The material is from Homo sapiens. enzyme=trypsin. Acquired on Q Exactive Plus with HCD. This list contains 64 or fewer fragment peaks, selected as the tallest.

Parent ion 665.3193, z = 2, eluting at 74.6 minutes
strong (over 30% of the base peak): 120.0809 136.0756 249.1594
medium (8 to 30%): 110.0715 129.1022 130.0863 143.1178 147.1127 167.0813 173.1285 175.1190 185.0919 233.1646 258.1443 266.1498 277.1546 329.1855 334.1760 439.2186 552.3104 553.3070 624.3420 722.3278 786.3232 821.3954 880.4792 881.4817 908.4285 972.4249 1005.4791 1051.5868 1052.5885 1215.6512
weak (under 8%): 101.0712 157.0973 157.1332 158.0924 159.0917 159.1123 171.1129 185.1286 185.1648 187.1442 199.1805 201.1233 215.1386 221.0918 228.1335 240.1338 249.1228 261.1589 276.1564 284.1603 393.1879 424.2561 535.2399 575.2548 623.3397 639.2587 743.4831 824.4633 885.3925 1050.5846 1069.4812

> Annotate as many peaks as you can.
- 175.1190: y1
- 393.1879: y3
- 639.2587: y5
- 786.3232: y6
- 885.3925: y7
- 972.4249: y8
- 1069.4812: y9
- 535.2399: y9^2+
- 261.1589: b2
- 158.0924: y1-NH3
- 575.2548: y5-CH4SO
- 722.3278: y6-CH4SO
- 821.3954: y7-CH4SO
- 908.4285: y8-CH4SO
- 1005.4791: y9-CH4SO
- 233.1646: a2
- 120.0809: imm(F)

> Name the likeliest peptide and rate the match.
1. FLPSVFMDAM[+15.9949]R (prob. 85%)
2. FLPSVFM[+15.9949]DAMR (prob. 10%)